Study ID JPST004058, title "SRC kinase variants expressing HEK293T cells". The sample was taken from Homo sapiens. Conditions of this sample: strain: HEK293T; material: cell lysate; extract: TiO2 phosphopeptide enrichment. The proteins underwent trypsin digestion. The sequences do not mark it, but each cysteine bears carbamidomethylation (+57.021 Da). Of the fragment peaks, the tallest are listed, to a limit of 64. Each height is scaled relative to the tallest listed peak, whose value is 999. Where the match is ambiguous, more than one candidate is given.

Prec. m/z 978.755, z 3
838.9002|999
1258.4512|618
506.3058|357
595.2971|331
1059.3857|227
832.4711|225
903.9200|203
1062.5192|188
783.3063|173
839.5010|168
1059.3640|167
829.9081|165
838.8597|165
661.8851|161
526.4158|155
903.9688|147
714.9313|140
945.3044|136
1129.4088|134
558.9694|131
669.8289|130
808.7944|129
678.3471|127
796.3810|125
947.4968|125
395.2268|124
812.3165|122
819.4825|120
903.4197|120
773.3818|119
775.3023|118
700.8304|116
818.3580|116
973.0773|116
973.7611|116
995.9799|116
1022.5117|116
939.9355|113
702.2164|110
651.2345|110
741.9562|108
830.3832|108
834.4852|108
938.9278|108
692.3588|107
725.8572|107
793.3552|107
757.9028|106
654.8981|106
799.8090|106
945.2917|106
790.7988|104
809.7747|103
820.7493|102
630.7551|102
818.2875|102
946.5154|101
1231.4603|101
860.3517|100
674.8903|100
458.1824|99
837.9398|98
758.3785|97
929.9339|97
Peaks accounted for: 506.31 [y4]; 946.52 [y8]; 595.30 [y10++ +QD]; 838.90 [y14++]; 903.42 [y15++ +E]; 938.93 [y16++ +A]; 458.18 [b5]; 945.29 [b8 +Y(ph)DE]; 1129.41 [b10 +LA]; 1258.45 [b11 +E]; 829.91 [y14-H2O++]; 830.38 [y14-NH3++]; 929.93 [y16-H2O++]; 973.08 [p-NH3+++]; 903.92 [y15++ isotope]
Candidate: DAAAEY(ph)DELAEPQDFQDDPDIIAFR (good)
Mods: phosphorylation on Y6
Chemical formula: C125H181N30O50P
Calculated mass: 2933.2280 Da
Backbone bonds with an ion: 8 of 24
Protein's organism: Homo sapiens
Order not shown by the fragments: D1-E5, Y6-E8, P12-F15, Q16-D17, D18-I21, I22-R25